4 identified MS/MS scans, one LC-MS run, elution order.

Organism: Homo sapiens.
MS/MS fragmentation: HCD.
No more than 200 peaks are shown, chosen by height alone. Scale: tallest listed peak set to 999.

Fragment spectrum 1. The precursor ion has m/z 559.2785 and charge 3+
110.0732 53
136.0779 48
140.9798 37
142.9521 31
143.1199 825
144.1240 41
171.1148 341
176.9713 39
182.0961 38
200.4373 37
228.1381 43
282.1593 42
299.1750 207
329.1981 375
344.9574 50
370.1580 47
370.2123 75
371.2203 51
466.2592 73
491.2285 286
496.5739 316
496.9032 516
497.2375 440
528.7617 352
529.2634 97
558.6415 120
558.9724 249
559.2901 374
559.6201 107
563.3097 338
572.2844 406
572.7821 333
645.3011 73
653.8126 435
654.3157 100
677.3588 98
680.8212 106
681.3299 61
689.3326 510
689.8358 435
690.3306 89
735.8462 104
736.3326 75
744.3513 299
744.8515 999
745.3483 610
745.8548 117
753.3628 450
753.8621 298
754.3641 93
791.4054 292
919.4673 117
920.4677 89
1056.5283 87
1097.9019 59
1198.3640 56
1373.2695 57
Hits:
1. AVQAYSHQNNPHGPR - confident, 99%
Chemical formula: C71H106N26O22
Mass error: +9.6 ppm
Share of listed intensity explained: 76%
Taxon: Homo sapiens
Fragment ions:
ion	m/z
y3	329.1981
y4	466.2592
y5	563.3097
y5^2	282.1593
y6	677.3588
y7	791.4054
y8	919.4673
y9	1056.5283
y9^2	528.7617
y10^2	572.2844
y11^2	653.8126
y12^2	689.3326
y13^2	753.3628
b2	171.1148
b3	299.1750
b4	370.2123
y11-NH3^2	645.3011
y12-NH3^2	680.8212
y13-H2O^2	744.3513
y13-NH3^2	744.8515
b9-H2O^2	491.2285
a2	143.1199
VQ internal	228.1381
imm. H	110.0732
imm. Y	136.0779
a2 13C	144.1240
y9^2 13C	529.2634
y10^2 13C	572.7821
y11^2 13C	654.3157
y12^2 13C	689.8358
y13-NH3^2 13C	745.3483
y13-NH3^2 13C2	745.8548
y13^2 13C	753.8621
y13^2 13C2	754.3641
y8 13C	920.4677

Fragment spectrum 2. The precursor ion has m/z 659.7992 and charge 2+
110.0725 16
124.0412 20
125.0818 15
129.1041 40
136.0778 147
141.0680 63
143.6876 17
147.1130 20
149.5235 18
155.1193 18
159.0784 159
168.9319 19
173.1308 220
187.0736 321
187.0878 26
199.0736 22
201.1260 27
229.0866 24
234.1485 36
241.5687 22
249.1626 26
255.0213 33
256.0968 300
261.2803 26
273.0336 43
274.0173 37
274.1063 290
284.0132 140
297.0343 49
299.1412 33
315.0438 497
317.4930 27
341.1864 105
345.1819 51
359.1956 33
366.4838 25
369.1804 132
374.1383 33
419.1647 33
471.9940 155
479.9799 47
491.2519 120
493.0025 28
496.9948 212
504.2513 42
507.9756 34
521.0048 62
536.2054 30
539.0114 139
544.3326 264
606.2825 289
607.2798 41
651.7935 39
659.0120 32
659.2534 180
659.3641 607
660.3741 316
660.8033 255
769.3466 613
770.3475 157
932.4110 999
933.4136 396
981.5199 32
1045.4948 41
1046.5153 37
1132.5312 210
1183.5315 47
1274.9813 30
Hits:
1. GESIYYDEQSK - confident, 99%
Chemical formula: C57H83N13O23
Mass error: +8.6 ppm
Share of listed intensity explained: 53%
Taxon: Homo sapiens
Fragment ions:
ion	m/z
y1	147.1130
y2	234.1485
y4	491.2519
y5	606.2825
y6	769.3466
y7	932.4110
y8	1045.4948
y9	1132.5312
b2	187.0736
b3	274.1063
y1-H2O	129.1041
y3-NH3	345.1819
b3-H2O	256.0968
b4-H2O	369.1804
a2	159.0784
SI-CO internal	173.1308
SI internal	201.1260
YDEQ internal	536.2054
imm. Y	136.0778
y6 13C	770.3475
y7 13C	933.4136

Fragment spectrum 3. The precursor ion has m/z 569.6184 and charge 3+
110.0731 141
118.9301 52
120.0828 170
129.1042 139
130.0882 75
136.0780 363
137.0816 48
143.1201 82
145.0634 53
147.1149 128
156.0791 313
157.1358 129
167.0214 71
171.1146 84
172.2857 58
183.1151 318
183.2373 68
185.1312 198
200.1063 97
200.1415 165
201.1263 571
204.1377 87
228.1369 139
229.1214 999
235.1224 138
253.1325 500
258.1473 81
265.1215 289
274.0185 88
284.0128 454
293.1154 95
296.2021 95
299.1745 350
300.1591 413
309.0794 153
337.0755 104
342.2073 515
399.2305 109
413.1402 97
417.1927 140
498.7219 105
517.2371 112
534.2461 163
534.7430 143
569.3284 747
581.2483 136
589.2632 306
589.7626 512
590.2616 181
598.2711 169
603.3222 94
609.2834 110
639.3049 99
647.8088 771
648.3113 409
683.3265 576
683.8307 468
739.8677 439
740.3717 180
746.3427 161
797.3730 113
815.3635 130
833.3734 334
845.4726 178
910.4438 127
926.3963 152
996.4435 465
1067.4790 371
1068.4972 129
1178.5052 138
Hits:
1. LDLAVQAYSHQNNPH - confident, 99%
Chemical formula: C74H111N23O24
Mass error: +9.4 ppm
Share of listed intensity explained: 73%
Taxon: Homo sapiens
Fragment ions:
ion	m/z
y1	156.0791
y2	253.1325
y5	609.2834
y6	746.3427
y7	833.3734
y7^2	417.1927
y8	996.4435
y8^2	498.7219
y9	1067.4790
y9^2	534.2461
y10^2	598.2711
y11^2	647.8088
y12^2	683.3265
y13^2	739.8677
y14^2	797.3730
b2	229.1214
b3	342.2073
y2-H2O	235.1224
y7-H2O	815.3635
y10-NH3	1178.5052
y10-H2O^2	589.2632
y10-NH3^2	589.7626
y11-NH3^2	639.3049
a2	201.1263
AV-CO internal	143.1201
LA-CO internal	157.1358
AV internal	171.1146
LA internal	185.1312
QA internal	200.1063
VQ-CO internal	200.1415
VQ internal	228.1369
AVQ internal	299.1745
DLA internal	300.1591
DLAV internal	399.2305
imm. H	110.0731
imm. Y	136.0780
imm. Y 13C	137.0816
y9^2 13C	534.7430
y10-NH3^2 13C	590.2616
y11^2 13C	648.3113
y12^2 13C	683.8307
y13^2 13C	740.3717

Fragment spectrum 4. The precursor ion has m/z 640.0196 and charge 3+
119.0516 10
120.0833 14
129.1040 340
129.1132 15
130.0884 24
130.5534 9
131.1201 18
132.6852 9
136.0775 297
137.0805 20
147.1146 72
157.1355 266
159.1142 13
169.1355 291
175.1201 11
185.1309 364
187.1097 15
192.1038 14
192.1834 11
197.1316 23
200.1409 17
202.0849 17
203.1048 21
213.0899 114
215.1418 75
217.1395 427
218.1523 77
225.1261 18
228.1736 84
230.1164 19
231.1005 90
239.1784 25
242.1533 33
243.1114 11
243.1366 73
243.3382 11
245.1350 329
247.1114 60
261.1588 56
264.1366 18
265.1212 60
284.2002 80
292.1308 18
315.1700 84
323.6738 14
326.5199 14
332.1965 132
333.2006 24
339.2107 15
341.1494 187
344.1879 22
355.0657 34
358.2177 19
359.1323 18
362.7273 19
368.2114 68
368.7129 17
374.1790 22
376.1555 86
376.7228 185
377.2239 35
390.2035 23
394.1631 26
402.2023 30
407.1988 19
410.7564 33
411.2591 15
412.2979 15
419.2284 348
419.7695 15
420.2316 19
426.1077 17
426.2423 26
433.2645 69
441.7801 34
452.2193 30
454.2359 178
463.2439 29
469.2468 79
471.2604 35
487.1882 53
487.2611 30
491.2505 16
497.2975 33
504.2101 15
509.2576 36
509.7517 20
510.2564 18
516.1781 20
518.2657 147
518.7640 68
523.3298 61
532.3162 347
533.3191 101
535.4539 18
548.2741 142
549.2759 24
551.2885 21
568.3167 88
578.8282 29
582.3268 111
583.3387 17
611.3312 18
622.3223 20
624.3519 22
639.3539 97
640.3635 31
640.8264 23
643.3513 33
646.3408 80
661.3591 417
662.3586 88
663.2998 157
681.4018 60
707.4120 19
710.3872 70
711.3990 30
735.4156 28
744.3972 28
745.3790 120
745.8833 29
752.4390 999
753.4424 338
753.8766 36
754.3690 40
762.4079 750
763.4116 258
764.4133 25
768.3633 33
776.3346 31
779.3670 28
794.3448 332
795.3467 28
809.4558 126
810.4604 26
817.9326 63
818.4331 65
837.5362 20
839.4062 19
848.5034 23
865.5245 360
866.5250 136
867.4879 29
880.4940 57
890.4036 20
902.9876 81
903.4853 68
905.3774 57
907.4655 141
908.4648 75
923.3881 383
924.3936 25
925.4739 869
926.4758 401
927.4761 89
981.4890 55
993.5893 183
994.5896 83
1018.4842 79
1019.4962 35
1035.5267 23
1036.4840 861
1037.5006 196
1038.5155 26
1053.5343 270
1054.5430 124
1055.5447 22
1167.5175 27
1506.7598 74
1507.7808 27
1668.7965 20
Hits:
1. IAVKPDQIQYTELSNAK - confident, 99%
Chemical formula: C85H140N22O28
Mass error: +8.5 ppm
Share of listed intensity explained: 66%
Taxon: Homo sapiens
Fragment ions:
ion	m/z
y1	147.1146
y2	218.1523
y3	332.1965
y4	419.2284
y5	532.3162
y6	661.3591
y7	762.4079
y8	925.4739
y8^2	463.2439
y9	1053.5343
y13	1506.7598
y14^2	817.9326
y16^2	902.9876
b2	185.1309
b3	284.2002
b4	412.2979
b7	752.4390
b7^2	376.7228
b8	865.5245
b8^2	433.2645
b9	993.5893
b9^2	497.2975
b10^2	578.8282
y1-H2O	129.1040
y1-NH3	130.0884
y2-H2O	200.1409
y3-NH3	315.1700
y4-NH3	402.2023
y6-H2O	643.3513
y7-H2O	744.3972
y7-NH3	745.3790
y8-H2O	907.4655
y8-H2O^2	454.2359
y9-H2O	1035.5267
y9-H2O^2	518.2657
b7-NH3	735.4156
b7-NH3^2	368.2114
b8-NH3	848.5034
a2	157.1355
SN internal	202.0849
TE-CO internal	203.1048
PD internal	213.0899
EL-CO internal	215.1418
EL-H2O internal	225.1261
VK internal	228.1736
TE internal	231.1005
QI internal	242.1533
EL internal	243.1366
YT-H2O internal	247.1114
QY-CO internal	264.1366
YT internal	265.1212
QY internal	292.1308
PDQ internal	341.1494
TEL internal	344.1879
YTE-H2O internal	376.1555
YTE internal	394.1631
KPDQ internal	469.2468
imm. Y	136.0775
imm. Y 13C	137.0805
y3 13C	333.2006
b7-NH3^2 13C	368.7129
b7^2 13C	377.2239
y4 13C	420.2316
y9-H2O^2 13C	518.7640
y5 13C	533.3191
y6 13C	662.3586
b7 13C	753.4424
y7 13C	763.4116
y7 13C2	764.4133
y14^2 13C	818.4331
b8 13C	866.5250
y16^2 13C	903.4853
y8-H2O 13C	908.4648
y8 13C	926.4758
y8 13C2	927.4761
b9 13C	994.5896
y9 13C	1054.5430
y9 13C2	1055.5447